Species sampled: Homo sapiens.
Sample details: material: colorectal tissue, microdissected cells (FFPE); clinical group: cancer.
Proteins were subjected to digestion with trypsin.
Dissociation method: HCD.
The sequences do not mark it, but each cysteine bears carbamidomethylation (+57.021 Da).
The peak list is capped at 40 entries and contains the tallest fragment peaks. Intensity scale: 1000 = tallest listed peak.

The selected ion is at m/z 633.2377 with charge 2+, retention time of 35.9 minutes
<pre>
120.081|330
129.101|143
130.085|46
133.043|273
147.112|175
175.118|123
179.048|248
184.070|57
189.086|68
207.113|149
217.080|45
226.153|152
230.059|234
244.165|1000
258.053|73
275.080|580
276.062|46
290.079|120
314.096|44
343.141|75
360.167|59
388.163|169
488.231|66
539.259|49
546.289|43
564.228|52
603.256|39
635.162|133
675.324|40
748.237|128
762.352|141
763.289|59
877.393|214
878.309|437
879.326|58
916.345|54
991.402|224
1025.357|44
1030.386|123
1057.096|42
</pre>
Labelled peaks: y2 = 244.165, b2 = 275.080, y7 = 878.309, a1 = 133.043, y8 = 991.402, y1 = 147.112, b3 = 388.163, y2-H2O = 226.153, y1-H2O = 129.101, b2-NH3 = 258.053, y4 = 488.231, y6 = 763.289, a3 = 360.167, internal-N[Deamidated]C = 276.062, y1-NH3 = 130.085, y5 = 603.256
Proposed peptides:
* CNIN[Deamidated]CDEDPK | probable, 90%
Mods: deamidation on N4; Intensity explained: 58%; Protein: Alpha-N-acetylgalactosaminidase (NAGA, P17050); Order not shown by the fragments: C1-N2, E7-D8